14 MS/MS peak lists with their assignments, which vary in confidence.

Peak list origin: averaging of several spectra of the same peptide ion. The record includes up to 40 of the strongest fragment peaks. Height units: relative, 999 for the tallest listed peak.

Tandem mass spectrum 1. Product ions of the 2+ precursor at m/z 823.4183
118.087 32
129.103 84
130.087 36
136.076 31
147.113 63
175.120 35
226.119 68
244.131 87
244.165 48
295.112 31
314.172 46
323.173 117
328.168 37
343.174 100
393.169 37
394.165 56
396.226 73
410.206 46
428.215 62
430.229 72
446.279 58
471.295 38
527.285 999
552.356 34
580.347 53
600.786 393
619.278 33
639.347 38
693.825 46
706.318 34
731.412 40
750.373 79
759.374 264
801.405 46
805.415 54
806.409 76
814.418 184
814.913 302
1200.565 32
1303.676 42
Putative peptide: RADEATRDVADWLK
Confidence: highly likely
Alternatives: none in contention
Formula: C70H112N22O24
Theoretical neutral mass: 1644.8220 Da
Intensity explained: 36%
Residues whose order the peaks leave open: R1-D3, E4-D8, V9-D11
Assignments: 147.113: y1+, 446.279: y3+, 731.412: y6+, 1303.676: y11+, 343.174: b3+, 1200.565: b11+, 600.786: b11++, 693.825: b12++, 750.373: b13++, 129.103: y1-H2O+, 130.087: y1-NH3+, 814.418: precursor-H2O++, 814.913: precursor-NH3++

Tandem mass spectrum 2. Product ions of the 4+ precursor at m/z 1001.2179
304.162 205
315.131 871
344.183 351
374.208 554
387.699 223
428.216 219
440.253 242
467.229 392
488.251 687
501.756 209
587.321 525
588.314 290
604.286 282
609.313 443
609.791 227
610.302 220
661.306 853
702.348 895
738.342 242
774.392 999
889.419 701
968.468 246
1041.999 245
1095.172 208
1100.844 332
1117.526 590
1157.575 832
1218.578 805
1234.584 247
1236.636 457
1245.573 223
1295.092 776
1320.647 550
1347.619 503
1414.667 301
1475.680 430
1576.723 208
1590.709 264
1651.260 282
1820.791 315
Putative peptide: PYINVDPGTMSPIQHGEVFVTEDGAETDLDLGHYER
Confidence: almost certain
Alternatives: none in contention
Formula: C175H261N45O61S
Theoretical neutral mass: 4000.8425 Da
Intensity explained: 63%
Residues whose order the peaks leave open: P1-I3, P7-V18, T21-E22, G24-A25, E35-R36
Assignments: 304.162: y2+, 467.229: y3+, 604.286: y4+, 661.306: y5+, 774.392: y6+, 387.699: y6++, 889.419: y7+, 501.756: y8++, 1117.526: y9+, 1218.578: y10+, 609.791: y10++, 1347.619: y11+, 1475.680: y13+, 738.342: y13++, 1590.709: y14+, 1820.791: y16+, 1100.844: y30+++, 374.208: b3+, 488.251: b4+, 587.321: b5+, 702.348: b6+, 968.468: b18++, 1041.999: b19++, 610.302: y10++ isotope

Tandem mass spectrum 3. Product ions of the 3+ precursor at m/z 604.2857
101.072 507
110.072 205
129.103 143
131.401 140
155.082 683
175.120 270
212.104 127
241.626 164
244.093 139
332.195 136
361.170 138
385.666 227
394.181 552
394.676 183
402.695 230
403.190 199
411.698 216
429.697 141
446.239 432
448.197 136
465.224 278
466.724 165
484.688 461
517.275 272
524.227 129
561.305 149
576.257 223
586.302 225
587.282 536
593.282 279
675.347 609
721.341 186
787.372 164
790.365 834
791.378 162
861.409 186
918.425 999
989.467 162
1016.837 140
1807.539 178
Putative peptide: QHAQQQTAGADASANNAK
Confidence: almost certain
Alternatives: none in contention
Formula: C71H115N27O29
Theoretical neutral mass: 1809.8354 Da
Intensity explained: 67%
Residues whose order the peaks leave open: Q1-Q4, A12-S13, N16-K18
Assignments: 332.195: y3+, 446.239: y4+, 517.275: y5+, 675.347: y7+, 790.365: y8+, 861.409: y9+, 918.425: y10+, 989.467: y11+, 465.224: b4+, 593.282: b5+, 721.341: b6+, 361.170: b6++, 411.698: b7++, 129.103: y1-H2O+, 586.302: y6-H2O+, 587.282: y6-NH3+, 448.197: b4-NH3+, 576.257: b5-NH3+, 402.695: b7-H2O++, 403.190: b7-NH3++, 466.724: b9-H2O++, 101.072: a1+, 244.093: int GAD, 110.072: imm(H), 791.378: y8+ isotope

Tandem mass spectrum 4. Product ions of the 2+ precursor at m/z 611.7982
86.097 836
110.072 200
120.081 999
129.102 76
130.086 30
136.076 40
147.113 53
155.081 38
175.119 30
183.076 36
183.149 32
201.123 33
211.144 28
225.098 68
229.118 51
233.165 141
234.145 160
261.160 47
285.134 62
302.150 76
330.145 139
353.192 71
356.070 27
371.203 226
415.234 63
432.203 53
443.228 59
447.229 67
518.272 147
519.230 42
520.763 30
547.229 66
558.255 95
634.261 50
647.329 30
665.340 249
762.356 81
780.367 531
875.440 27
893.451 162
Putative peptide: Q(pyro)AFLDFFHSK
Confidence: almost certain
Alternatives: none in contention
Formula: C60H79N13O15
Theoretical neutral mass: 1221.5819 Da
Intensity explained: 96%
Residues whose order the peaks leave open: Q1-A2
Assignments: 147.113: y1+, 234.145: y2+, 371.203: y3+, 518.272: y4+, 665.340: y5+, 780.367: y6+, 893.451: y7+, 447.229: y7++, 520.763: y8++, 183.076: b2+, 330.145: b3+, 443.228: b4+, 558.255: b5+, 129.102: y1-H2O+, 130.086: y1-NH3+, 353.192: y3-H2O+, 647.329: y5-H2O+, 762.356: y6-H2O+, 875.440: y7-H2O+, 155.081: a2+, 302.150: a3+, 415.234: a4+, 201.123: int LD-CO, 225.098: int HS, 229.118: int LD, 233.165: int FL-CO, 261.160: int FL, 285.134: int FH, 432.203: int FFH, 519.230: int FFHS, 547.229: int DFFH, 86.097: imm(L/I), 110.072: imm(H), 120.081: imm(F)

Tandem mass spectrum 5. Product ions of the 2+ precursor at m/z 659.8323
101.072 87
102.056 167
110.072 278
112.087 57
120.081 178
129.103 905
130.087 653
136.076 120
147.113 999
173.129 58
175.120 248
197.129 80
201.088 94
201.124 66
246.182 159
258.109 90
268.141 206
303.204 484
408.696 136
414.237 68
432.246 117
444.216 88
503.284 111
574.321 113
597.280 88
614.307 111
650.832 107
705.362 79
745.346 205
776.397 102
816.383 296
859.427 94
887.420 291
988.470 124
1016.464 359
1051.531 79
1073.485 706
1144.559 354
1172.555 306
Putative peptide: Q(pyro)RFQAMAAEGVK
Confidence: almost certain
Alternatives: none in contention
Formula: C57H91N17O17S
Theoretical neutral mass: 1317.6500 Da
Intensity explained: 90%
Residues whose order the peaks leave open: Q1-R2, F3-Q4
Assignments: 147.113: y1+, 246.182: y2+, 303.204: y3+, 432.246: y4+, 503.284: y5+, 574.321: y6+, 705.362: y7+, 776.397: y8+, 1051.531: y10+, 268.141: b2+, 614.307: b5+, 745.346: b6+, 816.383: b7+, 408.696: b7++, 887.420: b8+, 444.216: b8++, 1016.464: b9+, 1073.485: b10+, 1172.555: b11+, 129.103: y1-H2O+, 130.087: y1-NH3+, 414.237: y4-H2O+, 597.280: b5-NH3+, 859.427: a8+, 988.470: a9+, 1144.559: a11+, 650.832: precursor-H2O++, 201.088: int AE, 258.109: int AEG, 101.072: imm(Q), 102.056: imm(E), 112.087: imm(R-NH3), 120.081: imm(F)

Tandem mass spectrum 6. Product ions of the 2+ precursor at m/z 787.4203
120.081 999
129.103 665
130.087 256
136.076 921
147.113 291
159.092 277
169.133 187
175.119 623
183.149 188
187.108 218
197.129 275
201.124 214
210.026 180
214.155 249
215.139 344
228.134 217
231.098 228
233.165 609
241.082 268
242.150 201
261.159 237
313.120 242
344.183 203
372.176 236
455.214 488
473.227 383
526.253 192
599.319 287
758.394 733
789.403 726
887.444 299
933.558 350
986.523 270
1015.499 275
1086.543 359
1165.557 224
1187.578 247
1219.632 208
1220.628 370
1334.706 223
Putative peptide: Q(pyro)KTGNESLQFIAVR
Confidence: about even
Alternatives: none in contention
Assignments: 175.119: y1+, 933.558: y8+, 1334.706: y12+, 120.081: imm(F)

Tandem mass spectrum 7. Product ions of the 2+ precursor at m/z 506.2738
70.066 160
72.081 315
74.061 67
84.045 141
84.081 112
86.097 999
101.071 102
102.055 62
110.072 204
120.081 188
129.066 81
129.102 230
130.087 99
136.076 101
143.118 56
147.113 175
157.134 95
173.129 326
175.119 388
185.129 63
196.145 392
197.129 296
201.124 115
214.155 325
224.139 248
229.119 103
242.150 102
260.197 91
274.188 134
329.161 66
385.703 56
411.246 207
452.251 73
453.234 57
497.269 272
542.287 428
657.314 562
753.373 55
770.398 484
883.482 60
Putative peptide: QLIDMHVR
Confidence: almost certain
Alternatives: none in contention
Formula: C43H74N14O12S
Theoretical neutral mass: 1010.5331 Da
Intensity explained: 68%
Residues whose order the peaks leave open: none
Assignments: 175.119: y1+, 274.188: y2+, 411.246: y3+, 542.287: y4+, 657.314: y5+, 329.161: y5++, 770.398: y6+, 385.703: y6++, 883.482: y7+, 242.150: b2+, 753.373: y6-NH3+, 224.139: b2-H2O+, 452.251: b4-H2O+, 453.234: b4-NH3+, 101.071: a1+, 214.155: a2+, 497.269: precursor-H2O++, 201.124: int ID-CO, 229.119: int ID, 72.081: imm(V), 84.045: imm(Q-NH3), 86.097: imm(L/I), 110.072: imm(H)

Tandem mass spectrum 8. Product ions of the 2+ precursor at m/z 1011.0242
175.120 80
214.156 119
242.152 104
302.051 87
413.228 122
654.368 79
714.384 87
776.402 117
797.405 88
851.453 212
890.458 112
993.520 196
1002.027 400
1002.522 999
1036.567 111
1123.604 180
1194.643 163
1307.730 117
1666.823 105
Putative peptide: QIIDEDLASGKHTTVHTR
Confidence: almost certain
Alternatives: none in contention
Formula: C85H141N27O30
Theoretical neutral mass: 2020.0338 Da
Intensity explained: 87%
Residues whose order the peaks leave open: Q1-I2, E5-D6, G10-K11, H12-V15, H16-T17
Assignments: 175.120: y1+, 413.228: y3+, 851.453: y7+, 1036.567: y9+, 1123.604: y10+, 1194.643: y11+, 1307.730: y12+, 654.368: y12++, 776.402: y14++, 1666.823: y15+, 890.458: y16++, 242.152: b2+, 214.156: a2+, 1002.027: precursor-H2O++, 1002.522: precursor-NH3++

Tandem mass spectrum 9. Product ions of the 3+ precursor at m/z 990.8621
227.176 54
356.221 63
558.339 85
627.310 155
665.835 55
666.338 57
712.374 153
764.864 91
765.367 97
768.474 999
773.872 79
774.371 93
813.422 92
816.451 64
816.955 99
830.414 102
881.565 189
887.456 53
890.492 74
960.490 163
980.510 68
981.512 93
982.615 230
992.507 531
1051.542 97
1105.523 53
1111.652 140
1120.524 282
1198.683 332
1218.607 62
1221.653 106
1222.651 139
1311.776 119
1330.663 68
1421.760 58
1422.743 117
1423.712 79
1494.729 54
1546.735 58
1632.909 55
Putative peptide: RAAQEGVTFC(cam)PLSELLSETLPLGQVVR
Confidence: almost certain
Alternatives: none in contention
Formula: C130H216N36O41S
Theoretical neutral mass: 2969.5644 Da
Intensity explained: 65%
Residues whose order the peaks leave open: R1-V7, P11-L12, S13-E14, P21-L22, G23-R27
Assignments: 558.339: y5+, 768.474: y7+, 881.565: y8+, 982.615: y9+, 1111.652: y10+, 1198.683: y11+, 1311.776: y12+, 712.374: b7+, 813.422: b8+, 960.490: b9+, 1120.524: b10+, 1330.663: b12+, 665.835: b12++, 1546.735: b14+, 773.872: b14++, 830.414: b15++, 764.864: b14-H2O++, 227.176: int LL, 356.221: int ELL, 666.338: b12++ isotope, 765.367: b14-H2O++ isotope, 774.371: b14++ isotope

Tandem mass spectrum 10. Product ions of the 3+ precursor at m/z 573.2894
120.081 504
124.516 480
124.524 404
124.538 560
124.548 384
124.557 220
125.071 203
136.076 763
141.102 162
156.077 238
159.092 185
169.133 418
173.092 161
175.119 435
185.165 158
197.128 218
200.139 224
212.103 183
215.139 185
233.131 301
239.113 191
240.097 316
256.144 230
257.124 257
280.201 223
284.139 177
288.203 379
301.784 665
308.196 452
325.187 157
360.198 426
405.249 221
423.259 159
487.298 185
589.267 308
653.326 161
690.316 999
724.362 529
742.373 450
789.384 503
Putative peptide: QSLIDAGMLVTNDQGR
Confidence: highly likely
Alternatives: none in contention
Formula: C70H120N22O26S
Theoretical neutral mass: 1716.8465 Da
Intensity explained: 20%
Residues whose order the peaks leave open: Q1-L9, N12-D13, Q14-G15
Assignments: 175.119: y1+, 360.198: y3+, 589.267: y5+, 690.316: y6+, 789.384: y7+

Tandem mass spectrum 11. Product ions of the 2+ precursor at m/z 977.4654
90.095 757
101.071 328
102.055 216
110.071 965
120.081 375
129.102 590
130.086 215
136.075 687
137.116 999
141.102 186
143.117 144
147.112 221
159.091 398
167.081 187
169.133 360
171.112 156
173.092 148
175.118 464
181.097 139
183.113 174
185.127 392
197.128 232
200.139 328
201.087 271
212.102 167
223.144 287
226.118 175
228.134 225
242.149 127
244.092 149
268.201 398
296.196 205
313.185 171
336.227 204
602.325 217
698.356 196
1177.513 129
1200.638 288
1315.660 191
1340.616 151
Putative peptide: QMNQHN(deam)GWLLEGQIER
Confidence: highly likely
Alternatives: none in contention
Formula: C83H128N26O27S
Theoretical neutral mass: 1952.9163 Da
Intensity explained: 25%
Residues whose order the peaks leave open: Q1-H5, G7-E11, G12-E15
Assignments: 175.118: y1+, 602.325: y5+, 1200.638: y10+, 1315.660: y11+, 101.071: a1+, 102.055: imm(E), 110.071: imm(H), 159.091: imm(W)

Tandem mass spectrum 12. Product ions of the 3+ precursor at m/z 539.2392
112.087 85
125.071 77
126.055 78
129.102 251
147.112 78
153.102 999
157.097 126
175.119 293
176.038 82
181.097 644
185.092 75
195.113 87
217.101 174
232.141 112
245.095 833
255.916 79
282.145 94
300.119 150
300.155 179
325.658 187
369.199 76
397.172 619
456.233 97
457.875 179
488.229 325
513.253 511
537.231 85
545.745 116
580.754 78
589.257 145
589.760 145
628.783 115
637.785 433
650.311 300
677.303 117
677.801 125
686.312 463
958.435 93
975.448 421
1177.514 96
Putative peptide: PM(ox)PPSN(deam)GGPNHGSHGR
Confidence: almost certain
Alternatives: none in contention
Formula: C65H98N24O23S
Theoretical neutral mass: 1614.6957 Da
Intensity explained: 79%
Residues whose order the peaks leave open: P1-M2, G7-N10
Assignments: 175.119: y1+, 232.141: y2+, 369.199: y3+, 456.233: y4+, 513.253: y5+, 650.311: y6+, 325.658: y6++, 975.448: y10+, 488.229: y10++, 545.745: y11++, 1177.514: y12+, 589.257: y12++, 637.785: y13++, 686.312: y14++, 457.875: y14+++, 245.095: b2+, 958.435: y10-NH3+, 537.231: y11-NH3++, 628.783: y13-H2O++, 677.303: y14-H2O++, 677.801: y14-NH3++, 181.097: b2-CH4SO+, 217.101: a2+, 157.097: int PS-CO, 185.092: int PS, 195.113: int PP, 282.145: int PPS, 300.119: int PSN(deam), 397.172: int PPSN(deam), 112.087: imm(R-NH3), 589.760: y12++ isotope

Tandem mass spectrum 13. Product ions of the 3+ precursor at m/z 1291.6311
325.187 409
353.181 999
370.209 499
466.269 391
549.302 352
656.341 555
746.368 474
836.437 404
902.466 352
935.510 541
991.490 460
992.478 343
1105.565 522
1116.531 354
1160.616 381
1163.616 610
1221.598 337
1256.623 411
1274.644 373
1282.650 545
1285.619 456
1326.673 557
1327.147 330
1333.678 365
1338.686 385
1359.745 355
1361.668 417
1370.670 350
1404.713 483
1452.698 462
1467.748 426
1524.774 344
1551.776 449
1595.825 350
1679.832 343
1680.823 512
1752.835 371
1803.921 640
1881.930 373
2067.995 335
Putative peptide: QQILTEEQYLDALEEFGDEFDAKM(ox)GAEAIQALLK
Confidence: about even
Alternatives: none in contention
Assignments: 1160.616: y11+, 1359.745: y13+, 1256.623: y23++, 1370.670: y25++, 370.209: b3+, 1361.668: b11+, 1803.921: b15+, 1338.686: y25-CH4SO++, 353.181: b3-NH3+, 466.269: b4-NH3+, 1116.531: b9-NH3+, 1333.678: a11+, 1285.619: precursor-H2O+++

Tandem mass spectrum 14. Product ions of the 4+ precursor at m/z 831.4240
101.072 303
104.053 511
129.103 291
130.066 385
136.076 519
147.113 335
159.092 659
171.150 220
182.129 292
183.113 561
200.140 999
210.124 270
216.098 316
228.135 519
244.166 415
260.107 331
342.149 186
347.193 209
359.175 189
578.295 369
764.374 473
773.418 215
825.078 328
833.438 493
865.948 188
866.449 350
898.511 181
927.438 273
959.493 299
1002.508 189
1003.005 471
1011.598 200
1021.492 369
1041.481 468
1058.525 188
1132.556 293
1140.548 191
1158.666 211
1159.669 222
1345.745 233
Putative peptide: QTDLQTYLAANTPKPLLEGQVNYWGNYPK
Confidence: highly likely
Alternatives: none in contention
Formula: C152H228N38O46
Theoretical neutral mass: 3321.6670 Da
Intensity explained: 31%
Residues whose order the peaks leave open: Q1-Q20, G25-Y27
Assignments: 147.113: y1+, 244.166: y2+, 578.295: y5+, 764.374: y6+, 927.438: y7+, 1041.481: y8+, 1140.548: y9+, 129.103: y1-H2O+, 101.072: a1+, 136.076: imm(Y), 159.092: imm(W)

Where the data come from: Taxon: Escherichia coli. Spectra were acquired by HCD fragmentation.